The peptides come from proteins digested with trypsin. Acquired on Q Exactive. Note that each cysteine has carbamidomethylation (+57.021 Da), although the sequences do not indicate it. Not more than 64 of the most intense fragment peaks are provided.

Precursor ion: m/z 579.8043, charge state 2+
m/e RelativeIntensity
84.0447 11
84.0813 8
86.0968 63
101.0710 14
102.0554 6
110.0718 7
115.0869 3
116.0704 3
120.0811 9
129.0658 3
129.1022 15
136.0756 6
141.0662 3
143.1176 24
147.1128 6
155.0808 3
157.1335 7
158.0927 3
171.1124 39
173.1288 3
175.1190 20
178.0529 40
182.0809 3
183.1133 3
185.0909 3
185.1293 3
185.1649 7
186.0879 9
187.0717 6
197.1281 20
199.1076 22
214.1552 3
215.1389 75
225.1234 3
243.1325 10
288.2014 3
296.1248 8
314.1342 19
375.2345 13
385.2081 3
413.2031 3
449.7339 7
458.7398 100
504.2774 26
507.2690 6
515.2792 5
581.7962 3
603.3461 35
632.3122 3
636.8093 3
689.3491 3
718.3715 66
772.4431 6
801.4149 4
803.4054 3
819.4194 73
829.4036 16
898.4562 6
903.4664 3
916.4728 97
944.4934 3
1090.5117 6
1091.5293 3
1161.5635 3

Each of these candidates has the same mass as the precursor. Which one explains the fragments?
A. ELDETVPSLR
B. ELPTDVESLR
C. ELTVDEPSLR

B. b and y ion matches: 7 for A, 11 for B and 7 for C.

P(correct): 99%
Fragment assignments:
  84.0447 imm E-H2O
  86.0968 imm L/I
  102.0554 a1
  158.0927 y1-NH3
  171.1124 internal PT-CO
  175.1190 y1
  199.1076 internal PT
  215.1389 a2
  225.1234 b2-H2O
  243.1325 b2
  288.2014 y2
  296.1248 internal PTD-H2O
  314.1342 internal PTD
  375.2345 y3
  413.2031 internal PTDV
  449.7339 y8-H2O²⁺
  458.7398 y8²⁺
  504.2774 y4
  515.2792 y9²⁺
  603.3461 y5
  718.3715 y6
  801.4149 y7-H2O
  819.4194 y7
  898.4562 y8-H2O
  916.4728 y8